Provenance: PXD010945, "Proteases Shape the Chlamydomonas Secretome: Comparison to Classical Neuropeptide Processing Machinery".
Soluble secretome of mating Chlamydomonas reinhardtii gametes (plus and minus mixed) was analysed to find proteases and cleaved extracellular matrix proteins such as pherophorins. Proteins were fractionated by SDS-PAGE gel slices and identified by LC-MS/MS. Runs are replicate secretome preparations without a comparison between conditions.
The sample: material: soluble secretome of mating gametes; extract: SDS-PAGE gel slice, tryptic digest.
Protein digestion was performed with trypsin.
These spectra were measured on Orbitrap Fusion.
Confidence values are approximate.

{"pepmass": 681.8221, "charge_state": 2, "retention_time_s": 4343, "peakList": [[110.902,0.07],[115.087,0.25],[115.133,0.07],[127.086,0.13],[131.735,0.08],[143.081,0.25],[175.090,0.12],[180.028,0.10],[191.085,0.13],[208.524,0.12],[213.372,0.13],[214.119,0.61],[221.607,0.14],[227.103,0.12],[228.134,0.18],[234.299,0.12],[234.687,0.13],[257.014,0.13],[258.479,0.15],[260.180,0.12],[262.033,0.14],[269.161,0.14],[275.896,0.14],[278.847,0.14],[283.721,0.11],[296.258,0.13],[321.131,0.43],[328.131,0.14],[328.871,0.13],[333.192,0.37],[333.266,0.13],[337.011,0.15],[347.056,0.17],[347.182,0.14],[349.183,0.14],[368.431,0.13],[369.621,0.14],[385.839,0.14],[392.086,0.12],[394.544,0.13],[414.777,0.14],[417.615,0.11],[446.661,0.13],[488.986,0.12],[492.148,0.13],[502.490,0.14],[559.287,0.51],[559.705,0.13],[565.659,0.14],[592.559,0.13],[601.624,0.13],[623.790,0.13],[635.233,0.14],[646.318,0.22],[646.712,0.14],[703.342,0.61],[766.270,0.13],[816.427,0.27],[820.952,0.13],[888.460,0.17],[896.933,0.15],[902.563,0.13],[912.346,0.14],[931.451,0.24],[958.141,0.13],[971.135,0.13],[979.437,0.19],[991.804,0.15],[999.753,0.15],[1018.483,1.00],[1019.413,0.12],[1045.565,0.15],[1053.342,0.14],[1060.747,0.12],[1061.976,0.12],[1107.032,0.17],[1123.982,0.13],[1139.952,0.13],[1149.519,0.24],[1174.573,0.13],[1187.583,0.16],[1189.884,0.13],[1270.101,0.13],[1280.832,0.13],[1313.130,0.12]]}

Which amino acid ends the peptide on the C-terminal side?
Lysine [K].

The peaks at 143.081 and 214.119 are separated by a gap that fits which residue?
Measured gap 71.038 versus residue mass 71.037: a match to alanine (A).

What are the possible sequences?
AAAMSDLGSPEWK (confidence 0.99)

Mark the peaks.
y2+ at 333.192 | y4+ at 559.287 | y5+ at 646.318 | y6+ at 703.342 | y7+ at 816.427 | y8+ at 931.451 | y9+ at 1018.483 | y10+ at 1149.519 | b2+ at 143.081 | b3+ at 214.119 | a2+ at 115.087

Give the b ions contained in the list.
b2 and b3.

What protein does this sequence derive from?
glucose-6-phosphate 1-epimerase (CHLRE_07g347100v5, A8ITZ0), residues 232 to 244.

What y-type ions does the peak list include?
y2, y4, y5, y6, y7, y8, y9 and y10.

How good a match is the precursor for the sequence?
Calculated m/z 681.8216 implies an error of +0.8 ppm.